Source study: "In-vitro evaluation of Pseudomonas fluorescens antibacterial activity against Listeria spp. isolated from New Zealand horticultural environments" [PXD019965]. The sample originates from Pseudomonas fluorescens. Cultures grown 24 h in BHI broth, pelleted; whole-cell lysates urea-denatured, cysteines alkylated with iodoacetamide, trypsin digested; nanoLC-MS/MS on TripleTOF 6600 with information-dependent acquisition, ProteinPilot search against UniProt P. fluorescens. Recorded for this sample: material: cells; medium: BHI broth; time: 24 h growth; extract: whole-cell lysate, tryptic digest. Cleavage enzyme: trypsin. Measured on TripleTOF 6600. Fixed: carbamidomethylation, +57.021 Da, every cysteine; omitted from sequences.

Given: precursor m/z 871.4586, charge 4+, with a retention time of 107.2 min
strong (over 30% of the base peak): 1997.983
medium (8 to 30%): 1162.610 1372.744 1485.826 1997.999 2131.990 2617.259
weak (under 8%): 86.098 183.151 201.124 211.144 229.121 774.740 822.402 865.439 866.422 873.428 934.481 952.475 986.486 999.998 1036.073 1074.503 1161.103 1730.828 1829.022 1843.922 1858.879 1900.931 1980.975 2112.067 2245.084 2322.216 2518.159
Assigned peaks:
Imm-L/I	86.098
int PI-CO	183.151
a2	201.124
int PI	211.144
b2	229.121
y15++	822.402
b8	865.439
b9	952.475
y22++	1161.103
b11	1162.610
b13	1372.744
b14	1485.826
y16	1730.828
y17	1843.922
y18	1900.931
y19-NH3	1980.975
y19	1997.983
Best candidate: DLLEASVHSPIPLLPGISNASGIMEGYGLGYRR (confidence 90%)
Monoisotopic mass: 3481.8028 Da | Explained intensity: 74% | Backbone bonds with an ion: 10 of 32 | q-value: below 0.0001 | Measured neutral mass: 3481.805 Da